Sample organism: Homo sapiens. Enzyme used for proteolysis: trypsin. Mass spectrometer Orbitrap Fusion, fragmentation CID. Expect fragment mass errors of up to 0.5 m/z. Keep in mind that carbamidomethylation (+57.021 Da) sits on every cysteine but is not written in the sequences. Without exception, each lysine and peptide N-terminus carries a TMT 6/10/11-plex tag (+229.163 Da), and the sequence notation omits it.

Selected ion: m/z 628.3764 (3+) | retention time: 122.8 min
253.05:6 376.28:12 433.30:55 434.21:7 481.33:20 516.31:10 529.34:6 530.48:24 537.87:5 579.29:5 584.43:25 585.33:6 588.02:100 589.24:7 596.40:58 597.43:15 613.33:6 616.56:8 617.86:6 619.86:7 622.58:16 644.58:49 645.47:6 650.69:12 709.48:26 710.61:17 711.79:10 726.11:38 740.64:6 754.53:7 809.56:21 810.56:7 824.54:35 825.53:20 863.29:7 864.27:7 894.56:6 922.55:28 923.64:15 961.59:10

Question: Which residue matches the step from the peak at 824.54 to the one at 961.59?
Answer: Delta = 137.05; match: histidine (H) (residue mass 137.06).

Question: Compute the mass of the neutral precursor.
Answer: M = (m/z − 1.00728) × 3 = 1882.107 Da.

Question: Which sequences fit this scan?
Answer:
#1 LGLAPQIHDLYGK	very high, 99%

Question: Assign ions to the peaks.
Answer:
  376.28 y1
  433.30 y2
  434.21 y2 13C
  481.33 y6^2
  530.48 b8^2
  537.87 y7^2
  584.43 b4
  585.33 b4 13C
  588.02 b9^2
  596.40 y3
  597.43 y3 13C
  622.58 precursor-H2O^3
  644.58 b10^2
  650.69 y9^2
  709.48 y4
  726.11 b11^2
  754.53 b12^2
  809.56 b6
  810.56 b6 13C
  824.54 y5
  825.53 y5 13C
  922.55 b7
  923.64 b7 13C
  961.59 y6

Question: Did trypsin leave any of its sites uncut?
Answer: No, none.

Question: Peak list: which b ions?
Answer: b4, b6, b7, b8, b9, b10, b11 and b12.